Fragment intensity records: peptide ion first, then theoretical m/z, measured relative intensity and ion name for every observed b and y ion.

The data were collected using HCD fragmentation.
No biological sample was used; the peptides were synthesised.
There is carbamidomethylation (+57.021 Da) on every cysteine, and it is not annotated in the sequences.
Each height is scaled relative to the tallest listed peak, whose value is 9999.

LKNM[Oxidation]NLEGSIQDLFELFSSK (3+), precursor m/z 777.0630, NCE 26
857.440  9999 y7
1085.551  7607 y9
1213.610  5405 y10
710.372  4536 y6
1003.488  4060 b9
970.524  3637 y8
680.332  3330 b12 2+
468.245  3195 y4
321.177  3061 y3
581.329  2544 y5
859.434  2351 b7
1116.572  1925 b10
607.309  1581 y10 2+
502.247  1332 b9 2+
730.392  1317 b6
234.145  878 y2
916.456  835 b8
617.308  828 b5
622.819  773 b11 2+
736.874  762 b13 2+
558.790  757 b10 2+
242.186  753 b2
1359.657  583 b12
663.851  532 y11 2+
147.113  506 y1
874.930  505 b15 2+
987.480  451 y17 2+
1326.694  420 y11
430.221  412 b7 2+
429.224  378 y7 2+
1470.747  343 y13
458.731  332 b8 2+
503.265  328 b4
1472.741  269 b13
810.409  263 b14 2+
1244.630  223 b11
931.472  132 b16 2+
356.229  119 b3
485.766  97 y8 2+

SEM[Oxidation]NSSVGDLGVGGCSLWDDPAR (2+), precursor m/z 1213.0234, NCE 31
343.209  9999 y3
1233.532  7450 y11
1389.622  4602 y13
1674.754  4108 y16
458.236  2207 y4
759.342  2201 y6
1502.706  2074 y14
1176.510  1853 y10
565.192  1575 b5
573.263  1365 y5
175.119  933 y1
1332.600  902 y12
1617.733  871 y15
959.458  534 y8
872.426  528 y7

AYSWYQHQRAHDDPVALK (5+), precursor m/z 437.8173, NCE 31
147.113  9999 y1
331.234  8149 y3
260.197  4953 y2
527.355  2727 y5
829.858  2065 b13 2+
235.108  2031 b2
559.953  1300 y14 3+
430.302  1186 y4
693.865  951 y12 2+
264.181  937 y5 2+
839.426  339 y14 2+
462.913  333 y12 3+
621.980  327 y15 3+
1057.514  313 y17 2+
447.738  266 y8 2+

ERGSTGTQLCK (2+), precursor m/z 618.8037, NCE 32
307.143  9999 y2
817.380  9950 b8
147.113  9467 y1
930.464  7538 b9
554.282  6088 y10 2+
420.228  3029 y3

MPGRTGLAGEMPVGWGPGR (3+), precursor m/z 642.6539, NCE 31
825.437  9999 y8
629.315  5883 y6
970.477  5727 b10
413.222  3862 y8 2+
485.742  3740 b10 2+
1101.518  2946 b11
897.957  2510 y18 2+
728.384  2123 y7
386.215  1867 y4
572.294  1439 y5
956.477  967 y9
551.263  909 b11 2+
841.435  846 b9
175.119  802 y1
784.413  724 b8
713.376  651 b7
849.431  625 y17 2+
478.742  600 y9 2+
329.193  579 y3
600.292  342 b6
1142.541  305 y11
599.789  267 b12 2+
543.271  266 b5
1085.520  264 y10
677.834  226 b14 2+
1354.661  208 b14
421.221  206 b9 2+
392.710  175 b8 2+
770.874  167 b15 2+
571.774  148 y11 2+
442.223  140 b4
229.101  131 b2

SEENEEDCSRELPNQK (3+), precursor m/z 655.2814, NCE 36
486.267  9999 y4
217.082  9813 b2
688.317  3327 y11 2+
623.796  3100 y10 2+
566.282  2917 y9 2+
874.381  2868 y14 2+
809.860  2568 y13 2+
752.838  2351 y12 2+
147.113  1676 y1
275.171  1589 y2
389.214  1154 y3
599.351  1045 y5
1246.584  948 y10
346.124  945 b3
971.527  699 y8
1131.557  572 y9
1375.627  428 y11
589.210  329 b5
442.751  311 y7 2+
728.394  311 y6
884.495  265 y7
460.167  130 b4
938.903  119 y15 2+
243.637  66 y4 2+

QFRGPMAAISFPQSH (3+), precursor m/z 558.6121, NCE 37
468.220  9999 y4
243.109  6313 y2
859.424  5620 b8
788.387  3462 b7
156.077  3051 y1
615.289  2102 y5
702.321  1824 y6
717.350  1581 b6
394.697  1157 b7 2+
234.614  1096 y4 2+
371.167  783 y3
489.257  728 b4
293.658  406 b5 2+
359.179  401 b6 2+
432.235  334 b3
245.132  276 b4 2+
430.216  246 b8 2+
530.274  230 b10 2+

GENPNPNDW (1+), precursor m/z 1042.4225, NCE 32
531.220  9999 y4
742.315  2457 y6
301.114  1280 b3
398.167  740 b4
645.263  593 y5
434.167  574 y3
187.071  476 b2
512.210  449 b5
320.124  428 y2
205.097  292 y1
609.263  279 b6
723.306  187 b7
856.358  160 y7

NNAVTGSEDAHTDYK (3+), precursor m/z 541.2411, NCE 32
310.176  9999 y2
612.262  8515 y11 2+
229.093  7934 b2
300.130  6254 b3
561.739  4357 y10 2+
147.113  2544 y1
1122.470  2335 y10
1223.517  1961 y11
849.374  1909 y7
533.228  1720 y9 2+
661.797  1640 y12 2+
526.251  1575 y4
1065.448  1482 y9
663.310  1459 y5
978.416  1417 y8
734.347  1412 y6
697.315  1013 y13 2+
425.190  996 y7 2+
367.677  555 y6 2+
399.199  483 b4
489.712  423 y8 2+

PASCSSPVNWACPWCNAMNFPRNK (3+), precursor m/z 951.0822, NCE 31
767.856  9999 y12 2+
514.310  9442 y4
1534.704  8349 y12
900.388  6904 b9
169.097  6186 b2
1251.572  4809 y10
847.871  4155 y13 2+
775.421  3911 y6
906.461  3696 y7
1091.542  3681 y9
416.160  3667 b4
977.499  3249 y8
256.129  3215 b3
590.224  3042 b6
1694.735  3037 y13
883.390  2993 y14 2+
661.378  2827 y5
786.345  2697 b8
1033.451  2430 y16 2+
1157.504  2395 b11
1086.467  2345 b10
1437.651  2179 y11
147.113  2044 y1
976.429  1878 y15 2+
1765.772  1747 y14
1218.543  1205 y20 2+
503.192  1194 b5

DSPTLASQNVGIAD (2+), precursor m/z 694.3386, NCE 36
205.082  9999 y2
134.045  4262 y1
401.167  2153 b4
585.288  2048 b6
514.251  1465 b5
203.066  1065 b2
914.421  595 b9
1070.511  525 b11
672.320  463 b7
375.187  377 y4
318.166  336 y3
800.378  332 b8
1013.490  298 b10
474.256  284 y5
300.119  176 b3
588.299  106 y6

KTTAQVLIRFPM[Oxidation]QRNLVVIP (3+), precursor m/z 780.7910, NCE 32
116.071  9999 y1
1056.609  8012 b18 2+
742.446  3122 b7
1106.635  2905 y19 2+
1056.112  2766 y18 2+
1113.151  2347 b19 2+
229.155  2113 y2
1007.075  1623 b17 2+
938.578  1588 y8
856.506  1435 y14 2+
970.069  1293 y16 2+
230.150  1178 b2
1005.588  1028 y17 2+
1011.631  934 b9
906.040  811 y15 2+
799.964  480 y13 2+
629.362  478 b6
402.235  405 b4
957.541  315 b16 2+
506.319  229 b9 2+

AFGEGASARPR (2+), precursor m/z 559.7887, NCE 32
357.704  9999 y7 2+
524.270  7016 y10 2+
450.736  6762 y9 2+
900.465  5864 y9
219.113  5737 b2
714.401  4990 y7
272.172  4819 y2
843.443  4191 y8
175.119  3393 y1
276.134  3371 b3
847.406  3254 b9
586.342  1697 y5
944.458  1564 b10
405.177  1101 b4
422.225  1088 y8 2+
657.379  893 y6
293.675  749 y5 2+
533.235  649 b6
329.193  543 y6 2+

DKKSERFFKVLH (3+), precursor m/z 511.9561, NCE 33
156.077  9999 y1
645.870  4384 y10 2+
581.822  2717 y9 2+
269.161  1372 y2
633.354  829 b10 2+
689.896  795 b11 2+
244.129  793 b2
583.819  505 b9 2+
368.229  228 y3
538.306  172 y8 2+
372.704  152 b6 2+
519.772  145 b8 2+
372.224  134 b3
496.324  100 y4
588.299  76 b5
459.256  71 b4
709.917  71 y11 2+
790.461  55 y6
1038.537  46 b8
1166.632  42 b9
643.393  40 y5